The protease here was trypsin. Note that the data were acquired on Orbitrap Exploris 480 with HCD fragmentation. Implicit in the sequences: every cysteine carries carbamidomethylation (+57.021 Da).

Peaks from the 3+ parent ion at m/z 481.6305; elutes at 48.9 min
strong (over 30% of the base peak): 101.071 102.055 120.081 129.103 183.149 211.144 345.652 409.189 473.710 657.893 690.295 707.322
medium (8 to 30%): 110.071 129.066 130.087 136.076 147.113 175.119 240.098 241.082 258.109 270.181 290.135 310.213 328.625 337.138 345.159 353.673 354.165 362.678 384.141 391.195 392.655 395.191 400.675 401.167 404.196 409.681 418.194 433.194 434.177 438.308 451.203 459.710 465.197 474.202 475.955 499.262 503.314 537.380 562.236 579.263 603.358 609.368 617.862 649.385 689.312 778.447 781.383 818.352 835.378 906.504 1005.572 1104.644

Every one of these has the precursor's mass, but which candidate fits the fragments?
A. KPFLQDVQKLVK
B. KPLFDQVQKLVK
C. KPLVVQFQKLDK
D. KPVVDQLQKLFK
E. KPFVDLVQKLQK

(C)
Matched b and y ions stand at 3 for A, 4 for B, 10 for C, 3 for D and 3 for E.

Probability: 99%
Ion assignments: [(101.07, "imm(Q)"), (120.08, "imm(F)"), (129.10, "y1-18"), (130.09, "y1-17"), (147.11, "y1"), (211.14, "b4-17^2+"), (310.21, "int PLV"), (404.20, "int QFQ"), (438.31, "b4"), (475.96, "precursor-17^3+"), (503.31, "y4"), (537.38, "b5"), (609.37, "y10^2+"), (649.39, "y11-17^2+"), (657.89, "y11^2+"), (778.45, "y6"), (906.50, "y7"), (1005.57, "y8"), (1104.64, "y9")]